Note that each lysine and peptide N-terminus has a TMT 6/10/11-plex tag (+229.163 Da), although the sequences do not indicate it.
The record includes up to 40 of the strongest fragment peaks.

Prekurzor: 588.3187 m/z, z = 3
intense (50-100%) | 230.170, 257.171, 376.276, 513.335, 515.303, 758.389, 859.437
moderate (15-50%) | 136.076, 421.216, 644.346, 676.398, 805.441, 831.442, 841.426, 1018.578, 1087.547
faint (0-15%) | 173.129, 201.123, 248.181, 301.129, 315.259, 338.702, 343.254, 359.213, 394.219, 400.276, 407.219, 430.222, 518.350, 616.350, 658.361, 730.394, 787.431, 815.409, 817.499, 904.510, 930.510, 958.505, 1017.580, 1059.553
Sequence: IGDENTVEYHK
Posterior probability: 99%
Modifications: only the fixed ones; Molecular formula: C72[13C]8H125N17[15N]2O25; Calculated mass: 1761.9303 Da; Matched intensity: 88%; From protein: Uncharacterized protein, isoform C (Dmel\CG9784, M9PHS8); Position in protein: 362-372; Measured neutral mass: 1761.934 Da; Residues whose order the peaks leave open: none
Ion assignments: 136.076 (immonium Y); 173.129 (TV-CO internal); 201.123 (TV internal); 230.170 (whole tag); 257.171 (y2++); 301.129 (YH internal); 315.259 (a1); 338.702 (y3++); 343.254 (b1); 376.276 (y1); 394.219 (y4-H2O++); 400.276 (b2); 513.335 (y2); 515.303 (b3); 616.350 (a4); 644.346 (b4); 676.398 (y3); 730.394 (a5); 758.389 (b5); 787.431 (y4-H2O); 805.441 (y4); 831.442 (a6); 841.426 (b6-H2O); 859.437 (b6); 904.510 (y5); 930.510 (a7); 958.505 (b7); 1059.553 (a8); 1087.547 (b8)

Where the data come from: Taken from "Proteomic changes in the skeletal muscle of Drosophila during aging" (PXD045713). The biological source of the sample is Drosophila melanogaster. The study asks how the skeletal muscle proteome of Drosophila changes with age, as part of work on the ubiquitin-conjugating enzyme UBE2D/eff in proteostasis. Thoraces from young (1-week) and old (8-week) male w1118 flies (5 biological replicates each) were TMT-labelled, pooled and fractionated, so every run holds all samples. Conditions of this sample: run type: fraction series; strain: w1118; material: thorax (skeletal muscle), male; mixed conditions: age 1 week and 8 weeks; fraction: 7. The enzyme used for digestion was trypsin. Instrument: Orbitrap Fusion, HCD.